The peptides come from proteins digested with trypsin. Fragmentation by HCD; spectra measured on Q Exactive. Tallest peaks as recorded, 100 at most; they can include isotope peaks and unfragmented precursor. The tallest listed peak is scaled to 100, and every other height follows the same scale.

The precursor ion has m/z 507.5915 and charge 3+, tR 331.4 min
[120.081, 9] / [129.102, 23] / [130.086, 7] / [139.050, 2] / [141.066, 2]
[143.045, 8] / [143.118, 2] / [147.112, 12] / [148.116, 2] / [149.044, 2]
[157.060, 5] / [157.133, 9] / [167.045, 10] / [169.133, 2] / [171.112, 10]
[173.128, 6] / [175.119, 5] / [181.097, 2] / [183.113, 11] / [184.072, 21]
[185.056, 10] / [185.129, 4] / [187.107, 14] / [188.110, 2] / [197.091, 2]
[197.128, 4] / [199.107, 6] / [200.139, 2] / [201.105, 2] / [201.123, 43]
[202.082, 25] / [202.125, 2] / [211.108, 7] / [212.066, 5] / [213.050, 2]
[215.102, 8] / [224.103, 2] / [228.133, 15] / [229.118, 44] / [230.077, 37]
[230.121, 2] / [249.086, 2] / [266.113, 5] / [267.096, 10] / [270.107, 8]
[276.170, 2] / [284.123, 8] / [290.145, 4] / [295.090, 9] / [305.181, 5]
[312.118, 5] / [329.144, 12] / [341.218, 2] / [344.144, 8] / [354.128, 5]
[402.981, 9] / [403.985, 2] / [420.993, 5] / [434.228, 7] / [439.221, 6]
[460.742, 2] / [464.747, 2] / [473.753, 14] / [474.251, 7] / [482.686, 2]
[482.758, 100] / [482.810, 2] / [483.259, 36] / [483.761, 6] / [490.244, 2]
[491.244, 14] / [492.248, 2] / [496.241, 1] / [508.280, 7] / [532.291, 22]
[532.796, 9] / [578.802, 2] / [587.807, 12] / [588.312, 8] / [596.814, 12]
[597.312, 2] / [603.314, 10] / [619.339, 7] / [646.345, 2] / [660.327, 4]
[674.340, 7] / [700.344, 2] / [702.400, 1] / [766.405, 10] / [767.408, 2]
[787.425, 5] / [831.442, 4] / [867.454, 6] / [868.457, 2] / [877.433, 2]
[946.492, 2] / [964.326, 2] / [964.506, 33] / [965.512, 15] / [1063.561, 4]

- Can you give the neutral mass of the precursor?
  First m/z − 1.00728, then × 3: 1519.753 Da.

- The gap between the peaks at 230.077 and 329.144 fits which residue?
  Observed 99.067, residue mass 99.068, matched to valine (V).

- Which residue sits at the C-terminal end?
  Lysine [K].

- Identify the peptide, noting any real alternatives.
  NDVEVPTFKGEGTK
Reliability: secure, 99%

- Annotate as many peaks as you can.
  Imm-F 120.081
y1-18 129.102
y1-17 130.086
y1 147.112
y1 13C 148.116
internal-VP-28 169.133
internal-PT-28 171.112
internal-PT-18 181.097
internal-DV-28 187.107
internal-DV-28 13C 188.110
internal-VP 197.128
internal-PT 199.107
internal-VE-28 201.123
a2 202.082
internal-VE-28 13C 202.125
internal-VE-18 211.108
b2-18 212.066
b2-17 213.050
internal-DV 215.102
internal-VE 229.118
b2 230.077
internal-VE 13C 230.121
internal-FK 276.170
y3 305.181
b3-17 312.118
b3 329.144
internal-DVE 344.144
y9-18^2 473.753
y9-18^2 13C 474.251
y9^2 482.758
y9^2 13C 483.259
y9^2 13C2 483.761
y5 491.244
y5 13C 492.248
y10^2 532.291
y10^2 13C 532.796
y11-18^2 587.807
y11-18^2 13C 588.312
y11^2 596.814
y11^2 13C 597.312
y6 619.339
y12^2 646.345
y7 766.405
y7 13C 767.408
y8 867.454
y8 13C 868.457
y9-18 946.492
y9 964.506
y9 13C 965.512

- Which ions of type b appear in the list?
  b2 and b3.

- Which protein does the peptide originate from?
  SCP2 domain-containing protein (TRIADDRAFT_59382, B3S4X5, Trichoplax adhaerens), residues 6 to 19.

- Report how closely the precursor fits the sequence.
  Against the calculated m/z of 507.5912, the error is +0.5 ppm.